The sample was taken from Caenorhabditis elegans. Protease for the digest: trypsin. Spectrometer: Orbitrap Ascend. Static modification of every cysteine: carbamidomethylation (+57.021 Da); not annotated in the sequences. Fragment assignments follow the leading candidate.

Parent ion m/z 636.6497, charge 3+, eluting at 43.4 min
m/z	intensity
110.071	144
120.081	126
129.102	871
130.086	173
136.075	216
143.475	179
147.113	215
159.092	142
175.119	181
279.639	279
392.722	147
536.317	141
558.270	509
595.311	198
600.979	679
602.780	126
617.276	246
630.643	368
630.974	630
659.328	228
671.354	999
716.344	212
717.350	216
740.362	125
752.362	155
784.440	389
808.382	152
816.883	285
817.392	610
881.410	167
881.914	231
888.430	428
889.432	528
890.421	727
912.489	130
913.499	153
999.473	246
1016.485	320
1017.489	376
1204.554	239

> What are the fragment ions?
147.11 y1 +K; 536.32 y4 +FNK; 1204.55 y10; 602.78 y10^2+; 659.33 y11^2+ +L; 752.36 y12^2+ +W; 816.88 y13^2+ +E; 890.42 y14^2+ +F; 881.41 b14^2+; 129.10 y1-H2O; 130.09 y1-NH3; 881.91 y14-NH3^2+; 888.43 b7-H2O; 630.64 precursor-H2O^3+; 630.97 precursor-NH3^3+; 110.07 imm(H); 120.08 imm(F); 159.09 imm(W)

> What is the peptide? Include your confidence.
KFEWLSDEEAHFNKK, probability 99%